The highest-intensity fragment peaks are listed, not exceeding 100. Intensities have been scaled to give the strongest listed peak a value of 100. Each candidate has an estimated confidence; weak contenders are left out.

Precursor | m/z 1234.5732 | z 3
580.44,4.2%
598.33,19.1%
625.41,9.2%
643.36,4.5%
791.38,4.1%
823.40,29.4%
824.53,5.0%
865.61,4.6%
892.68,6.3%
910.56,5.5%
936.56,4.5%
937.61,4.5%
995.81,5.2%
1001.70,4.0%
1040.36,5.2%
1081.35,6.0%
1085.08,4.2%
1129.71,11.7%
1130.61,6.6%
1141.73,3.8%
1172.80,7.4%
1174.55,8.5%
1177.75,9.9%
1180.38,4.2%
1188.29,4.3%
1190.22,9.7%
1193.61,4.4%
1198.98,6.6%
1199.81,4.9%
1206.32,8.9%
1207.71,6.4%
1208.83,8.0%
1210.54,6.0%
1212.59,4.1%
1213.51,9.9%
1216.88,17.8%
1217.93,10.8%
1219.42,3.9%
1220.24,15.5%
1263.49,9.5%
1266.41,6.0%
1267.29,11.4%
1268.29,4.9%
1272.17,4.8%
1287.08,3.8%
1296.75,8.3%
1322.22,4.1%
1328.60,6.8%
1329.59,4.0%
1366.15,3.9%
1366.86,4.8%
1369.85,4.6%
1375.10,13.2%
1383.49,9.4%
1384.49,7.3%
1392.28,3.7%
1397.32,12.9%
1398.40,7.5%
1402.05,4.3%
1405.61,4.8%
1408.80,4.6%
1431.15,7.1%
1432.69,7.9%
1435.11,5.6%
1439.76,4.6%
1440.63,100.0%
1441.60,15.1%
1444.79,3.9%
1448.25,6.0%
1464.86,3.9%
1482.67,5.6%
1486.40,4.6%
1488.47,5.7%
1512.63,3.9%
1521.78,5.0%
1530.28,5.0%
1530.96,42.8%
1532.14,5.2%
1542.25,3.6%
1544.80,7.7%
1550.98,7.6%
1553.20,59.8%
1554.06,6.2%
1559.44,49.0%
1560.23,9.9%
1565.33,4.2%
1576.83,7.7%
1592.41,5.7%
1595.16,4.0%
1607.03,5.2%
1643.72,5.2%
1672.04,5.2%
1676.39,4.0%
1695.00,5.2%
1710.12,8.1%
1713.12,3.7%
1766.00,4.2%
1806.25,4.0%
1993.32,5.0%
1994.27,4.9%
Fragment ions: y5 at 598.33; y7 at 823.40; y8 at 936.56; y12 at 1432.69; y15 at 1710.12; y20++ at 1081.35; y21++ at 1129.71; y24++ at 1263.49; y30++ at 1530.28; b8 at 643.36; b11 at 910.56; b14 at 1177.75; b17 at 1444.79; b30++ at 1383.49; b31++ at 1440.63; y5-H2O at 580.44; b8-H2O at 625.41; y7 iso1 at 824.53
Likeliest peptide: TGDSGPAGPP[Oxidation]GPP[Oxidation]GP[Oxidation]PGPP[Oxidation]GPPSGGYDFSFLPQPPQEK 15% or TGDSGPAGPP[Oxidation]GP[Oxidation]P[Oxidation]GPPGPP[Oxidation]GPPSGGYDFSFLPQPPQEK 15% or other 70%
Measured neutral mass: 3700.698 Da

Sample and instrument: Taxonomy: Mus musculus. Sample conditions: strain: C57BL/6J; material: soleus muscle; treatment: hypergravity. For digestion, trypsin was used. Recorded on LTQ Orbitrap Elite. MS2 resolution: low (0.5 m/z tolerance).